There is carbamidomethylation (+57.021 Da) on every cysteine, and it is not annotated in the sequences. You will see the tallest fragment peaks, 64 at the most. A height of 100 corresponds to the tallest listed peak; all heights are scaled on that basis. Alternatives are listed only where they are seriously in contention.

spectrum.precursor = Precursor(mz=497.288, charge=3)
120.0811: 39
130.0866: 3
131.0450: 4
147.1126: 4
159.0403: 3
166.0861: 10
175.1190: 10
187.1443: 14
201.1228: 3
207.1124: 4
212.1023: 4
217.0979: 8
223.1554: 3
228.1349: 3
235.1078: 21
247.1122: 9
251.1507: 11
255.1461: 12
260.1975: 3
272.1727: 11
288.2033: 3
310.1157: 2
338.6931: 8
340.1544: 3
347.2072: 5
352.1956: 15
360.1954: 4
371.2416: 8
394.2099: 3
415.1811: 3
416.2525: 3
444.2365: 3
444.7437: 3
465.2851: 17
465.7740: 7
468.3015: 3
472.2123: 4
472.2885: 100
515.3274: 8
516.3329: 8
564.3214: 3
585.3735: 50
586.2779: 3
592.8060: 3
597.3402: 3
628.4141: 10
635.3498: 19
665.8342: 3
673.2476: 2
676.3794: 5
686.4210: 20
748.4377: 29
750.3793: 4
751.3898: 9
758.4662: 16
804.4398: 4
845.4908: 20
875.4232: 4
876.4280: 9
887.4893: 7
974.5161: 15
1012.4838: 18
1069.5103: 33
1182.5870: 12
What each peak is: y1 +R 175.1190; y2 +P 272.1727; y3 +V 371.2416; y4 +T 472.2885; y5 +I 585.3735; y6 +T 686.4210; b3 +TIH 352.1956; b4 +L 465.2851; b6 +PN 676.3794; b6^2+ 338.6931; b7 +Q 804.4398; y2-17 255.1461; y4-17^2+ 228.1349; b7-17^2+ 394.2099; b8-18^2+ 444.2365; a2 187.1443; int TV 201.1228; int PN 212.1023; int IH-28 223.1554; int IH 251.1507
Rank 1: TIHLPNQTITVPR, firm
Formula: C66H112N20O19 | Bonds covered: 9 of 12 | Protein: Uncharacterized protein LOC113499841 isoform X1 (LOC113499841, A0A7E5W6S0) | Position in protein: 568-580 | Residues the ladder does not order: T1-H3, P5-N6

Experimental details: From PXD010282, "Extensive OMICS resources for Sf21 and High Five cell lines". Organisms in this study: Spodoptera frugiperda and Trichoplusia ni. Conditions of this sample: strain: High Five; material: cells; extract: tryptic peptides, high pH reversed-phase prefractionated; method: MaxQuant Andromeda peak list, HCD FTMS. Digestion: trypsin. Peaks come from MaxQuant's processed lists, in which most multiply charged fragments are given as 1+.